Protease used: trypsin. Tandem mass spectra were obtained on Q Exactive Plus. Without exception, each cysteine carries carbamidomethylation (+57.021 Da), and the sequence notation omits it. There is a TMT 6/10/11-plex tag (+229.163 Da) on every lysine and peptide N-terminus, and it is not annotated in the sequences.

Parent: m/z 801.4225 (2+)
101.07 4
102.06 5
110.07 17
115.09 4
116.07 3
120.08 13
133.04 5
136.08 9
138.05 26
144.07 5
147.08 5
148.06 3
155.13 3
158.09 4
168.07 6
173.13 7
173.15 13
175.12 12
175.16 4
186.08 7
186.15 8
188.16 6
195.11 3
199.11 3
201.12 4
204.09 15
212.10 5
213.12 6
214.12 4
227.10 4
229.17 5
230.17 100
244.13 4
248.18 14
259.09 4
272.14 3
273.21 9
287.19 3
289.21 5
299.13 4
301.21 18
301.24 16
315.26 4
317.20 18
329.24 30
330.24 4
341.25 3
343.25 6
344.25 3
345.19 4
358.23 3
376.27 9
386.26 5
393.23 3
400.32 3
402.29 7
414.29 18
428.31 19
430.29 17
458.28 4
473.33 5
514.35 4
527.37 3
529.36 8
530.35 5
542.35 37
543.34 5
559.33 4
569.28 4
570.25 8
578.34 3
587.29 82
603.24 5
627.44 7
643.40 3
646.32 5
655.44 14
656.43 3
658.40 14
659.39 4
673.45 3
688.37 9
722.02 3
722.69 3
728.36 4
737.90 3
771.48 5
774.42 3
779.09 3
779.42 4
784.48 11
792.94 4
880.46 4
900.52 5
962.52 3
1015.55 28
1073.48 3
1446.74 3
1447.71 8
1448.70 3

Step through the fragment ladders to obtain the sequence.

The neutral mass of the precursor (m/z 801.4225, 2+) is 1600.830 Da.

y-ion series, C-terminus onward, starting at 19.018 (water plus a proton):
y1 175.12: +156.10 = R
y 587.29: +412.17 = a stretch that the mass alone does not identify
y 1073.48: +486.19 = a stretch that the mass alone does not identify
Whole peptide (MH+) minus the last y ion: 528.36 = a stretch that the mass alone does not identify

The b ions, taken from the N-terminus, build up from a proton (1.007):
b1 317.20: +316.19 = S with the terminal +229.16
b2 430.29: +113.09 = L/I
b3 529.36: +99.07 = V
b4 658.40: +129.04 = E
b5 771.48: +113.08 = L/I
b6 900.52: +129.04 = E
b7 1015.55: +115.03 = D

Sequence with mass gaps: SLVELED[412.17]R. Each L may be isoleucine.

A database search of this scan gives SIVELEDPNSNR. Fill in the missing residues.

PNSN accounts for the 412.17 gap (calc. 412.171).
Total: 1600.826 Da calculated, 1600.830 Da from the precursor.

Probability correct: 0.99
Matched peaks: {"E immonium": 102.06, "y1-NH3": 158.09, "y1": 175.12, "whole tag": 230.17, "y2-NH3": 272.14, "a1": 289.21, "PNS internal": 299.13, "b1": 317.20, "a2": 402.29, "b2": 430.29, "b3": 529.36, "y5-H2O": 569.28, "y5": 587.29, "b4": 658.40, "b5": 771.48, "b6": 900.52, "b7": 1015.55, "y9": 1073.48}